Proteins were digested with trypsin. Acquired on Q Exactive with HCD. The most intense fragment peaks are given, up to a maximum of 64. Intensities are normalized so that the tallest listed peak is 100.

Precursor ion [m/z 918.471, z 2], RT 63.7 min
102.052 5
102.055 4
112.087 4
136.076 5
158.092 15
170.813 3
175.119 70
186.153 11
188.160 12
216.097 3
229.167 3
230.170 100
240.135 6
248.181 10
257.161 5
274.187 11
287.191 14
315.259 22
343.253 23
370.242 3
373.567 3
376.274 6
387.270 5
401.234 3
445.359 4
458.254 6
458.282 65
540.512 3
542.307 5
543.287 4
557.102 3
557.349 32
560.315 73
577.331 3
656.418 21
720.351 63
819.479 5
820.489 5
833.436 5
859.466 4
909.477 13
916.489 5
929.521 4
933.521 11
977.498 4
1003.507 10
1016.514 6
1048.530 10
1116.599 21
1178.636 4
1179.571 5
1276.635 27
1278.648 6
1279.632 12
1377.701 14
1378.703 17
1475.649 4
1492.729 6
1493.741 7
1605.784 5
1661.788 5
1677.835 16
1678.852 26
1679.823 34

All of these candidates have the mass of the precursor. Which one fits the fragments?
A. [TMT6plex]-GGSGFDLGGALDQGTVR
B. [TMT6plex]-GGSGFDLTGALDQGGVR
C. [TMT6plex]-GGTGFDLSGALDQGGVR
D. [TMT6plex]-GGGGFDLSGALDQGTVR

D
How many b and y ions does each candidate match? 10 for A, 4 for B, 4 for C and 15 for D.

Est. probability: 99%
Ions assigned: 112.087 [imm(R-NH3)], 158.092 [y1-NH3], 175.119 [y1], 216.097 [internal-SGA], 230.170 [cleaved tag], 257.161 [y2-NH3], 274.187 [y2], 287.191 [b1], 401.234 [b3], 458.254 [b4], 542.307 [y5-H2O], 543.287 [y5-NH3], 560.315 [y5], 720.351 [b6], 833.436 [b7], 859.466 [y8], 909.477 [precursor-H2O 2+], 916.489 [y9], 1048.530 [b10], 1116.599 [y11], 1276.635 [b12], 1378.703 [y13], 1492.729 [y15], 1493.741 [y15 13C]